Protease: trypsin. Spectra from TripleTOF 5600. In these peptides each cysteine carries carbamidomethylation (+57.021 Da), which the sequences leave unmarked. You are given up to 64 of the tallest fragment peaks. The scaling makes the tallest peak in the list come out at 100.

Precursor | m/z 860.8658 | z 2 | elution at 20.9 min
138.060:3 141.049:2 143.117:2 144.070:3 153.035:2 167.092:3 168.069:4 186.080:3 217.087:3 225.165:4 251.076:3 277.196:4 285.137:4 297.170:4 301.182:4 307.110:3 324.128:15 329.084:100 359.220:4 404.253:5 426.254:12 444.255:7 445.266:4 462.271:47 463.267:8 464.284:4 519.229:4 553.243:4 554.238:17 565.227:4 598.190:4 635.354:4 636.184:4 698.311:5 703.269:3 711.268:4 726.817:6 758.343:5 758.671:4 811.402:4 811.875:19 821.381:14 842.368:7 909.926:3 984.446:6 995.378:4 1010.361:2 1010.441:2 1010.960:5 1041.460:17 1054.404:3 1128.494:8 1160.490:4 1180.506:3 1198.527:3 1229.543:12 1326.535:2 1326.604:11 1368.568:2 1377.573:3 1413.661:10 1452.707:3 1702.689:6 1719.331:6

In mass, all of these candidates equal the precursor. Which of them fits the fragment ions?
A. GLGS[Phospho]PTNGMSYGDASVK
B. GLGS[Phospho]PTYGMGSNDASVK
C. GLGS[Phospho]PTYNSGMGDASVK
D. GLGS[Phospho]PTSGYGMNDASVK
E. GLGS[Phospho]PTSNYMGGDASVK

D, which is GLGS[Phospho]PTSGYGMNDASVK. The counts of b and y ions that match are 4 for A, 4 for B, 4 for C, 7 for D and 5 for E.

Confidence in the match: firm
Fragment ions: y4 404.253, y8 821.381, y9 984.446, y10 1041.460, y11 1128.494, y12 1229.543, y13 1326.604, y14-H3PO4^2 698.311, y15-H3PO4^2 726.817, b15-H3PO4 1377.573, a2 143.117, precursor-H3PO4^2 811.875